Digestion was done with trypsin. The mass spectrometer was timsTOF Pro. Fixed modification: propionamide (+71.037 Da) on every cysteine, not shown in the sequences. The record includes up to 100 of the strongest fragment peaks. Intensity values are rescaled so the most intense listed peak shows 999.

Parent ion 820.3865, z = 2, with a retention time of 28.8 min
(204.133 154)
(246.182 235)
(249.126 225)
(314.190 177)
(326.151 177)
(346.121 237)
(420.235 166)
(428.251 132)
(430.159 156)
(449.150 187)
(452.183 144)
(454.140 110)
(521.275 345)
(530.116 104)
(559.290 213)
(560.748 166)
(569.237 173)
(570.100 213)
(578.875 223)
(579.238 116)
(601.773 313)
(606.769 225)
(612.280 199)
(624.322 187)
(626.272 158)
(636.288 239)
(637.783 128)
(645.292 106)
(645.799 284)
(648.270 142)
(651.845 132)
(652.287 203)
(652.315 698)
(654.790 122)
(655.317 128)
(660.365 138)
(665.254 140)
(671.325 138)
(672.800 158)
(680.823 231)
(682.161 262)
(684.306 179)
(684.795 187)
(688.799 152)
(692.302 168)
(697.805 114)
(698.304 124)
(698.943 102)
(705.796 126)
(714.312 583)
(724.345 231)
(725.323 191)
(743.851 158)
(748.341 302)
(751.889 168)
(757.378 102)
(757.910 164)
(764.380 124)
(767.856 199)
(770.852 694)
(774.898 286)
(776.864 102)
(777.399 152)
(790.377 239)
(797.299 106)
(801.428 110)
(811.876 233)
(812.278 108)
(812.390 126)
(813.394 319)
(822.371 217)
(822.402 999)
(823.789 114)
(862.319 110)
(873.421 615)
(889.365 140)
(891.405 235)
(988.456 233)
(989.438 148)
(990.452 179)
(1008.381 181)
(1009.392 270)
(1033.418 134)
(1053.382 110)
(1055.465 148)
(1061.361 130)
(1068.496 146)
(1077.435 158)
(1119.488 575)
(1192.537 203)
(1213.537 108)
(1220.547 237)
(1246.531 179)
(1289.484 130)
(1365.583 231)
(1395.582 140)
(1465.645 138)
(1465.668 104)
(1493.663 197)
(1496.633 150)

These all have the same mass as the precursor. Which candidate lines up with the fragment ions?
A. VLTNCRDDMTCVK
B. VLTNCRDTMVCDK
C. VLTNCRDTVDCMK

Candidate A. Matches (b and y ions) = 14 for A, 6 for B and 6 for C.

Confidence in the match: 99%
Explained peaks:
* 246.182 = y2
* 420.235 = y3
* 428.251 = b4
* 521.275 = y4
* 601.773 = b10-H2O++
* 606.769 = y9++
* 652.315 = y5
* 654.790 = y10-H2O++
* 688.799 = b11-H2O++
* 697.805 = b11++
* 698.304 = b11++ isotope
* 705.796 = y11-NH3++
* 714.312 = y11++
* 770.852 = y12++
* 811.876 = parent-NH3++
* 873.421 = b7
* 988.456 = b8
* 1119.488 = b9
* 1220.547 = b10
* 1465.668 = a12
* 1493.663 = b12